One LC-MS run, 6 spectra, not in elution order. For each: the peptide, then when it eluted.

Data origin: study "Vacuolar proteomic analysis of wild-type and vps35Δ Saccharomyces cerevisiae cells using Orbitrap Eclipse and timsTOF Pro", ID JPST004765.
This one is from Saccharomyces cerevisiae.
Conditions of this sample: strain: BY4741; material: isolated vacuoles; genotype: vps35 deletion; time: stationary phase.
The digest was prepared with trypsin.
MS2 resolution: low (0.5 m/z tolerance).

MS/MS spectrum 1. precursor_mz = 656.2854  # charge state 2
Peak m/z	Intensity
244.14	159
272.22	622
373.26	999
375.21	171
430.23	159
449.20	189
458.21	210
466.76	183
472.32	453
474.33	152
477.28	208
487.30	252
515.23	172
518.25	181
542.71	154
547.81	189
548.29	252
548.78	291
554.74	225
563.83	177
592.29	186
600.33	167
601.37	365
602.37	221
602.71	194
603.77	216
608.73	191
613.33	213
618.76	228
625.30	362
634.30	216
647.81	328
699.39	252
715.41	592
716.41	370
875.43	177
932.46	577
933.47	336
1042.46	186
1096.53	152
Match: SEYGC(cam)NEVTPR (high, 99%)
Marked peaks: y2 (272.22), y3 (373.26), y8++ (466.76), y4 (472.32), y9++ (548.29), y5 (601.37), y6 (715.41), y7 (875.43), y8 (932.46), y8 13C (933.47)
RT (min): 8.6

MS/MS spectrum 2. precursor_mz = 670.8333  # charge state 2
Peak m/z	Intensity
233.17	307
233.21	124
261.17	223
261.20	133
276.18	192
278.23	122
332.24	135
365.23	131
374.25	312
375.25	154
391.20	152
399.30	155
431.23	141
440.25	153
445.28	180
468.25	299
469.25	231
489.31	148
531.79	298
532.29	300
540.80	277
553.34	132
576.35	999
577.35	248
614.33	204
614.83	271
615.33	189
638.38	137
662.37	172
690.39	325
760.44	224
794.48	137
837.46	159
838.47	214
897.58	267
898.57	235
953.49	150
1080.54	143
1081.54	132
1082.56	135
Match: LFQDFNPFANK (high, 99%)
Marked peaks: a2 (233.17), y2 or b2 (261.17), y3 (332.24), y9++ (540.80), y5 (576.35), y5 13C (577.35), y10++ (614.33), y6 (690.39), y7 (837.46), y9 or b9 (1080.54)
RT (min): 21.2

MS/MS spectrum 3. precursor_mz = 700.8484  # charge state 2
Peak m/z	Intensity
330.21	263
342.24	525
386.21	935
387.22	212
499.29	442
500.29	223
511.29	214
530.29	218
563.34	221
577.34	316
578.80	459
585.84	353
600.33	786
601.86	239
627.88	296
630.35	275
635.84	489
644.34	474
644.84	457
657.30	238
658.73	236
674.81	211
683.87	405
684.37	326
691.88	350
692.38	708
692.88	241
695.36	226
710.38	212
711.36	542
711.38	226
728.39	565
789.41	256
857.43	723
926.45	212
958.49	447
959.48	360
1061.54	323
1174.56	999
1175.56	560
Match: ILDTTEQTLHTE (high, 99%)
Marked peaks: b3 (342.24), y3 (386.21), y3 13C (387.22), y4 (499.29), y9++ (530.29), y5 (600.33), y11++ (644.34), precursor-H2O++ (691.88), y6-H2O (710.38), y6-NH3 (711.38), y6 (728.39), y7 (857.43), y8 (958.49), y10 (1174.56), y10 13C (1175.56)
RT (min): 12.5

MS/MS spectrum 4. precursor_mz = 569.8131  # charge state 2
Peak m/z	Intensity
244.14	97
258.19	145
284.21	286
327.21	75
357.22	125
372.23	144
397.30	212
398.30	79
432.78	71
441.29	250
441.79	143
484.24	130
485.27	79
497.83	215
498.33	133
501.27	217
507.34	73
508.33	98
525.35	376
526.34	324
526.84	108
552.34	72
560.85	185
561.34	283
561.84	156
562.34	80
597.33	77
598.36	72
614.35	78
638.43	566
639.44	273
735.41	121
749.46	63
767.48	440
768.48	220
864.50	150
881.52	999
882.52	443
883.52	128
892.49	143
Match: SGINELQLHK (high, 99%)
Marked peaks: b3 (258.19), y2 (284.21), b4 (372.23), y3 (397.30), y3 13C (398.30), y7++ (441.29), b5-NH3 (484.24), y8++ (497.83), b5 (501.27), y4-H2O (507.34), y4-NH3 (508.33), y4 (525.35), precursor-H2O++ (560.85), b6-NH3 (597.33), b6 (614.35), y5 (638.43), y5 13C (639.44), y6-H2O (749.46), y6 (767.48), y6 13C (768.48), y7-NH3 (864.50), y7 (881.52), y7 13C (882.52)
RT (min): 11.9

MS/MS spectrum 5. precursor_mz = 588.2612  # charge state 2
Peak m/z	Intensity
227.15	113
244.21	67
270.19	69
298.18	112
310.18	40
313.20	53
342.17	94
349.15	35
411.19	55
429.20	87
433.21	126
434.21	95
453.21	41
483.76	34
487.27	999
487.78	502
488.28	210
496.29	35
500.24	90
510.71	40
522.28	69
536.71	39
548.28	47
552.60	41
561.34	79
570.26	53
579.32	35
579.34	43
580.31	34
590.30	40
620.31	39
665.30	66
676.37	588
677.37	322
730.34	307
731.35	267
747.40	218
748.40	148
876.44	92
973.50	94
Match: SDPEAPGYDPK (high, 99%)
Marked peaks: y2-NH3 (227.15), y2 (244.21), y3-NH3 (342.17), b4-H2O (411.19), b4 (429.20), y9++ (487.27), b5 (500.24), y4 (522.28), y5-H2O (561.34), y6 (676.37), y6 13C (677.37), y7-NH3 (730.34), y7 (747.40), y8 (876.44), y9 (973.50)
RT (min): 8.7

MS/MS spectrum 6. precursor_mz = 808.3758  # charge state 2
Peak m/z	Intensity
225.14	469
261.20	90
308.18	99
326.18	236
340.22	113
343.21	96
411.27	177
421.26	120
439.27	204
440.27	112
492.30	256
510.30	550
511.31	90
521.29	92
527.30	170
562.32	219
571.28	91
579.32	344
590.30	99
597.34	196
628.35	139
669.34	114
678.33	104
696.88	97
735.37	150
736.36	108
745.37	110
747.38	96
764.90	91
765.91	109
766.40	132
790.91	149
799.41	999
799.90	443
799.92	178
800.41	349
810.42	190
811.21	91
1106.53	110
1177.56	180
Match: SHTIASGGNYTEHNK (high, 99%)
Marked peaks: b2 (225.14), y2 (261.20), b3-H2O (308.18), b3 (326.18), a4 (411.27), b4-H2O (421.26), b4 (439.27), b5-H2O (492.30), b5 (510.30), b5 13C (511.31), y4 (527.30), b6-H2O (579.32), b6 (597.34), y5 (628.35), b13++ (678.33), b14++ (735.37), y14++ (764.90), precursor-H2O++ (799.41), y10 (1106.53), y11 (1177.56)
RT (min): 6.6